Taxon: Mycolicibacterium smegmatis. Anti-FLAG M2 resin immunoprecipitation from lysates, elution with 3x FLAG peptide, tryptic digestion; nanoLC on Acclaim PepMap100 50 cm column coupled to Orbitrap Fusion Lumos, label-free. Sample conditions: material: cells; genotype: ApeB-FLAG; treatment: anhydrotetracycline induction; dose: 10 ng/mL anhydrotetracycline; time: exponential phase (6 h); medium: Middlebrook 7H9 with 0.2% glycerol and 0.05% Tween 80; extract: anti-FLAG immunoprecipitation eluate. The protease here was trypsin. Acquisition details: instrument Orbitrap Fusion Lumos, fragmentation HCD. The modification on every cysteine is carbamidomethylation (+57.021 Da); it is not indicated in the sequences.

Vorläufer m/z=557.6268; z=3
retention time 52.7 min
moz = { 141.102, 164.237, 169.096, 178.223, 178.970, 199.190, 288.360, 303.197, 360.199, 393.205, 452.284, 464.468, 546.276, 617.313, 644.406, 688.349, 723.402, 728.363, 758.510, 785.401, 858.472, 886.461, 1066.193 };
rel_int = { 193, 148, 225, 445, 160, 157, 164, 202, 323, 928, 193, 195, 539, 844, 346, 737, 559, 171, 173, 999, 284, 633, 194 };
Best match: VPLLGADGYPAAWNAR
Confidence: high
Theoretical neutral mass: 1669.8576 Da; Bond coverage: 6 of 15; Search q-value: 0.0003; Residues whose order the peaks leave open: V1-G8, N14-R16
Matched peaks:
  141.102 int(PA-CO)
  169.096 int(PA)
  360.199 y3
  393.205 y7++
  452.284 int(PLLGA)
  546.276 y4
  617.313 y5
  688.349 y6
  723.402 b8
  785.401 y7
  858.472 a9
  886.461 b9